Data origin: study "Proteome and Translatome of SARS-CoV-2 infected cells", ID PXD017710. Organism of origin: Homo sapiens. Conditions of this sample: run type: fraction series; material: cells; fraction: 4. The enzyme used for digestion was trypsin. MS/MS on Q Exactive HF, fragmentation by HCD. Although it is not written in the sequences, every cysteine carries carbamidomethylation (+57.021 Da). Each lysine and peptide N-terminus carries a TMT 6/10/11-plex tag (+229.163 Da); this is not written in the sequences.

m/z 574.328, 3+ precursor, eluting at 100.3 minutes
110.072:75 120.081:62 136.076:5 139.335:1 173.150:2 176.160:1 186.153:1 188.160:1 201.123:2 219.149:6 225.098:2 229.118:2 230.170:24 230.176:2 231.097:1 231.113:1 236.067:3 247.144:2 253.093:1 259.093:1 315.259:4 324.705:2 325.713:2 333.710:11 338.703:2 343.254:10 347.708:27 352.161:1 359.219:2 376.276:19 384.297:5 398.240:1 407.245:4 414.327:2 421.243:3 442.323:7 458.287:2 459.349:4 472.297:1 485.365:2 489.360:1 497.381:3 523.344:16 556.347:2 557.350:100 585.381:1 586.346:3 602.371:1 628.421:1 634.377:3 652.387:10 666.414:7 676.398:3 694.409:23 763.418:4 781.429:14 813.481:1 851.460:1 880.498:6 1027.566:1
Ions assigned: 376.276 -> y1 +K, 523.344 -> y2 +F, 652.387 -> y3 +E, 781.429 -> y4 +E, 880.498 -> y5 +V, 1027.566 -> y6 +F, 343.254 -> b1 +L, 442.323 -> b2 +V, 557.350 -> b3 +N(deam), 694.409 -> b4 +H, 347.708 -> b4^2, 421.243 -> b5^2 +F, 634.377 -> y3-H2O, 763.418 -> y4-H2O, 676.398 -> b4-H2O, 338.703 -> b4-H2O^2, 315.259 -> a1, 414.327 -> a2, 666.414 -> a4, 201.123 -> internal VE-CO, 219.149 -> internal FV-CO, 225.098 -> internal N(deam)H-CO, 229.118 -> internal VE, 231.097 -> internal EE-CO, 247.144 -> internal FV, 253.093 -> internal N(deam)H, 259.093 -> internal EE, 352.161 -> internal VN(deam)H, 110.072 -> imm. H, 120.081 -> imm. F, 230.170 -> whole tag
Putative peptide: LVN(deam)HFVEEFK
Conf.: high, 99%
Formula: C76[13C]8H127N15[15N]2O21 | Matched intensity: 86% | Protein: Heat shock 70 kDa protein 1A (HSPA1A, P0DMV8) | Position in protein: 237-246 | Taxon: Homo sapiens | Residues whose order the peaks leave open: none